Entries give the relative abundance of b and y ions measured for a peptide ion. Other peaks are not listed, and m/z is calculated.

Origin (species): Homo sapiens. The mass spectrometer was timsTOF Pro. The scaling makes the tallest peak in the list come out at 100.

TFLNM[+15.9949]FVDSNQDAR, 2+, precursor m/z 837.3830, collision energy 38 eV
246.156   28 = y(2)
361.183   56 = y(3)
362.207   32 = b(3)
476.250   61 = b(4)
489.242   84 = y(4)
690.317   25 = y(6)
770.354   75 = b(6)
805.344   100 = y(7)
869.423   47 = b(7)
904.412   40 = y(8)
1051.480   20 = y(9)
1198.516   25 = y(10)
1425.643   43 = y(12)

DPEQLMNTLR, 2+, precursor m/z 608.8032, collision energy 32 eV
213.087   39 = b(2)
288.203   8 = y(2)
342.130   72 = b(3)
389.251   22 = y(3)
470.188   45 = b(4)
503.294   71 = y(4)
583.272   37 = b(5)
634.334   100 = y(5)
714.313   30 = b(6)
747.418   78 = y(6)
875.477   7 = y(7)
1004.519   15 = y(8)

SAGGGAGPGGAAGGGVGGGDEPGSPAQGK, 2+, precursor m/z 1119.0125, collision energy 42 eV
332.193   31 = y(3)
458.199   35 = b(7)
500.283   100 = y(5)
555.252   56 = b(8)
587.315   35 = y(6)
612.274   30 = b(9)
669.295   35 = b(10)
740.332   48 = b(11)
741.389   36 = y(8)
811.369   23 = b(12)
868.391   35 = b(13)
870.432   22 = y(9)
982.434   56 = b(15)
985.458   42 = y(10)
1081.502   40 = b(16)
1156.523   16 = y(13)
1312.613   17 = y(15)
1367.594   26 = b(20)
1369.634   8 = y(16)
1426.656   50 = y(17)
1568.730   23 = y(19)

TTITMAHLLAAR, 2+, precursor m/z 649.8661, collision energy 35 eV
203.103   12 = b(2)
246.156   19 = y(2)
316.187   23 = b(3)
317.193   26 = y(3)
417.234   31 = b(4)
430.277   50 = y(4)
543.361   45 = y(5)
548.275   18 = b(5)
619.312   16 = b(6)
680.420   100 = y(6)
751.457   96 = y(7)
756.371   16 = b(7)
869.455   16 = b(8)
882.498   36 = y(8)
982.539   3 = b(9)
983.545   52 = y(9)
1053.576   16 = b(10)
1096.630   16 = y(10)
1124.613   9 = b(11)
1197.677   3 = y(11)

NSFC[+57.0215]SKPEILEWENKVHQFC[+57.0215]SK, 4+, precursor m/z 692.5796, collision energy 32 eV
349.151   42 = b(3)
394.175   46 = y(3)
403.684   83 = y(6)++
453.219   100 = y(7)++
517.266   68 = y(8)++
541.244   35 = y(4)
669.302   53 = y(5)
724.308   33 = b(6)
731.848   53 = y(11)++
796.370   64 = y(12)++
806.361   14 = y(6)
810.872   63 = b(13)++
852.912   74 = y(13)++
905.430   31 = y(7)
950.404   40 = b(8)
1022.501   63 = y(16)++
1033.525   26 = y(8)
1063.488   45 = b(9)
1176.572   21 = b(10)

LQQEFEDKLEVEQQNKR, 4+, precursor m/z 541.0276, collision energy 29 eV
242.150   62 = b(2)
401.712   49 = y(6)++
417.257   56 = y(3)
451.246   81 = y(7)++
515.767   49 = y(8)++
545.315   85 = y(4)
572.309   48 = y(9)++
636.357   62 = y(10)++
673.374   100 = y(5)
693.870   36 = y(11)++
758.392   39 = y(12)++
802.417   94 = y(6)
831.926   54 = y(13)++
896.447   36 = y(14)++
901.485   61 = y(7)
1030.528   38 = y(8)
1143.612   18 = y(9)
1271.707   35 = y(10)

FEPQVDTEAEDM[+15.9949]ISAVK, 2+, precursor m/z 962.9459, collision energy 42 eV
317.218   45 = y(3)
404.250   52 = y(4)
601.298   61 = b(5)
716.325   93 = b(6)
779.397   32 = y(7)
817.373   61 = b(7)
908.439   42 = y(8)
979.477   100 = y(9)
1209.567   14 = y(11)
1324.594   22 = y(12)